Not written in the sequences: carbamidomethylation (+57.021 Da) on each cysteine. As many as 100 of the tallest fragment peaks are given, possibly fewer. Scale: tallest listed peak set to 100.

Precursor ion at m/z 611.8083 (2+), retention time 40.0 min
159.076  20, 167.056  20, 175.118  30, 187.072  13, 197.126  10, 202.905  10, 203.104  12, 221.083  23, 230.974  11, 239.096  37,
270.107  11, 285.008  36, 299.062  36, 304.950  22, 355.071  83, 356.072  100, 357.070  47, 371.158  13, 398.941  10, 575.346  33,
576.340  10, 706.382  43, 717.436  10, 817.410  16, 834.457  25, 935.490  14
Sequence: DATTQMSTLVR (confidence 99%)
Monoisotopic mass: 1221.6023 Da
Bond coverage: 6 of 10
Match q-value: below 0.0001
Order not fixed by the main ion series: D1-A2, S7-V10
Ions assigned:
159.076 a2
175.118 y1
187.072 b2
270.107 b3-H2O
371.158 b4-H2O
575.346 y5
706.382 y6
817.410 y7-NH3
834.457 y7
935.490 y8

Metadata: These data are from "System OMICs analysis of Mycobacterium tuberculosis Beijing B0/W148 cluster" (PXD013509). Taxon: Mycobacterium tuberculosis. Proteins were subjected to digestion with trypsin. Instrument of acquisition: Q Exactive.